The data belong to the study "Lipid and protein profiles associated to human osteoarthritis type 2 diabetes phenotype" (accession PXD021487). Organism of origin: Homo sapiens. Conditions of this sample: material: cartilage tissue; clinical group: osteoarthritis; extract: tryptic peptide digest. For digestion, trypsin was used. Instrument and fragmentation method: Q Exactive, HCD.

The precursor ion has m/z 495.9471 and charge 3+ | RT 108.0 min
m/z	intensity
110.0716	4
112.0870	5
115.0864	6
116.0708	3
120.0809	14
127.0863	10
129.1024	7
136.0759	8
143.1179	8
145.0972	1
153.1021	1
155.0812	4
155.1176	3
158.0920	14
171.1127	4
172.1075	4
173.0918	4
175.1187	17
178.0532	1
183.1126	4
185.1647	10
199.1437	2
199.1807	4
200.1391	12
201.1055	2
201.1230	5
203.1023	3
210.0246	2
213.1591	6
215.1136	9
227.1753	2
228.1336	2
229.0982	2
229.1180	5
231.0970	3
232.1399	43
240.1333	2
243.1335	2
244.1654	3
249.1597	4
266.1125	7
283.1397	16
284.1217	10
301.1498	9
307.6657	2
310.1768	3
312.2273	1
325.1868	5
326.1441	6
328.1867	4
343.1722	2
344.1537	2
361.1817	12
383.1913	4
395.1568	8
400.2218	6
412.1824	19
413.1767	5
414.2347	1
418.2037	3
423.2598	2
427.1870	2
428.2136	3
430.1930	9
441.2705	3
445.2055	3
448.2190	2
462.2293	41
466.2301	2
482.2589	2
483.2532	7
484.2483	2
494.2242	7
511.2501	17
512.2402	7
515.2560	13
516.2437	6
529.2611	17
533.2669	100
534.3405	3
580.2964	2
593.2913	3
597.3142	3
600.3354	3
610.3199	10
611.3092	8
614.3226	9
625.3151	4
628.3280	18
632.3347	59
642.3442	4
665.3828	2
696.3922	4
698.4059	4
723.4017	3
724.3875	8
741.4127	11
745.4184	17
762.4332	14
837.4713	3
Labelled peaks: 175.1187: y1; 232.1399: y2; 361.1817: y3; 462.2293: y4; 533.2669: y5; 632.3347: y6; 745.4184: y7; 301.1498: b2; 430.1930: b3; 529.2611: b4; 628.3280: b5; 741.4127: b6; 158.0920: y1-NH3; 215.1136: y2-NH3; 343.1722: y3-H2O; 344.1537: y3-NH3; 445.2055: y4-NH3; 515.2560: y5-H2O; 516.2437: y5-NH3; 614.3226: y6-H2O; 307.6657: y6-H2O++; 283.1397: b2-H2O; 284.1217: b2-NH3; 412.1824: b3-H2O; 511.2501: b4-H2O; 610.3199: b5-H2O; 723.4017: b6-H2O; 724.3875: b6-NH3; 837.4713: b7-NH3; 600.3354: a5; 143.1179: internal-VA-CO; 145.0972: internal-AT-CO; 155.0812: internal-AT-H2O; 171.1127: internal-VA; 173.0918: internal-AT; 185.1647: internal-VL-CO; 199.1437: internal-VV; 199.1807: internal-LL-CO; 201.1230: internal-EV-CO; 203.1023: internal-TE-CO; 213.1591: internal-VL; 227.1753: internal-LL; 229.1180: internal-EV; 231.0970: internal-TE; 310.1768: internal-EVV-H2O; 312.2273: internal-VVL; 328.1867: internal-EVV; 441.2705: internal-EVVL; 112.0870: R-NH3 immonium
Likeliest peptide: EK[Carbamyl]EVVLLVATEGR
Est. probability: 80%
Other candidates: [Carbamyl]-EKEVVLLVATEGR (prob. 5%)
The site of the modification is ambiguous.
From protein: Aggrecan core protein (ACAN, P16112)
Protein's organism: Homo sapiens
Neutral mass: 1484.819 Da